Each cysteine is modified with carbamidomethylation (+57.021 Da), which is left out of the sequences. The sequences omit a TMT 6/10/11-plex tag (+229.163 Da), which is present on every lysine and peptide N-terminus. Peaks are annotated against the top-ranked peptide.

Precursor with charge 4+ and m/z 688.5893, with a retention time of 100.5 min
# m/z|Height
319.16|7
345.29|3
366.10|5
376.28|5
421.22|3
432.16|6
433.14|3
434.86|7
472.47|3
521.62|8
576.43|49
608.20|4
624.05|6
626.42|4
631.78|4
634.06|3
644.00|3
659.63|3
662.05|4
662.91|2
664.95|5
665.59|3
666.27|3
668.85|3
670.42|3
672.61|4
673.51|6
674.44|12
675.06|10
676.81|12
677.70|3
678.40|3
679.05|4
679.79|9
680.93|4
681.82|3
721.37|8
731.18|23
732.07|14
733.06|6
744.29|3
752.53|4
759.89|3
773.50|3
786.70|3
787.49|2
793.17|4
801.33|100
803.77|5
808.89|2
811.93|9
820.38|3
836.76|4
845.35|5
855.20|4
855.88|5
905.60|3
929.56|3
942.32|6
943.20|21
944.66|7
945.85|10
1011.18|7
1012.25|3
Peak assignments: y3 +GSR 319.16; y7 731.18; y10++ +PWH 576.43; b6 943.20; b7++ +V 521.62; b12++ 801.33; b15+++ +PWH 674.44; b19+++ 811.93; y7 13C 732.07
Likeliest peptide: DPDCLLVATDRDPWHPLSDGSR - secure, 99%
Modified residues: only the fixed ones | Formula: C115[13C]4H184N33[15N]O39S | Monoisotopic mass: 2750.3285 Da | Cleavages seen: 5 of 21 | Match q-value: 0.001

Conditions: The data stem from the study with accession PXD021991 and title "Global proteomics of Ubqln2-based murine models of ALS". The study's record names Homo sapiens and Mus musculus. Recorded for this sample: material: hippocampus; tmt channels: Ubqln2 knockout and wild type littermates mixed; method: TMT10-plex SPS-MS3, Orbitrap Fusion; fraction: 1. The peptides come from proteins digested with trypsin. Method used for fragmentation: CID. MS2 resolution: low (0.5 m/z tolerance).